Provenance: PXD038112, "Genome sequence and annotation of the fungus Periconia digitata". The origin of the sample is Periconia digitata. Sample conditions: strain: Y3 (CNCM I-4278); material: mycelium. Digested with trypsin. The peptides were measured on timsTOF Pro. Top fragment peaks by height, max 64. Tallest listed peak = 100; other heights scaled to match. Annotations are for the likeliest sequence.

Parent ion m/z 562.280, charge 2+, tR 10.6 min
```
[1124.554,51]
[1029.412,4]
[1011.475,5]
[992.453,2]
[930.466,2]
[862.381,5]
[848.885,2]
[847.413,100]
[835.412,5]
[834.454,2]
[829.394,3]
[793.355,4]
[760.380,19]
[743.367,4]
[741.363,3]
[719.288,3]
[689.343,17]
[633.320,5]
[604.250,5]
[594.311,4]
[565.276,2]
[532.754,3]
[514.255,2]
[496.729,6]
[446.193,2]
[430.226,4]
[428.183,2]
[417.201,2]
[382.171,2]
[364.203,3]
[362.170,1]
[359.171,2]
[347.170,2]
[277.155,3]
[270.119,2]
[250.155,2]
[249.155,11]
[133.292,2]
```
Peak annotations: y4 at 430.226, y7 at 689.343, y8 at 760.380, y9 at 847.413, b2 at 277.155, y9-H2O at 829.394, y10-H2O at 992.453, b9-H2O at 862.381, a2 at 249.155
Plausible peptides: {"LYSAGTTGEPK": "80%"}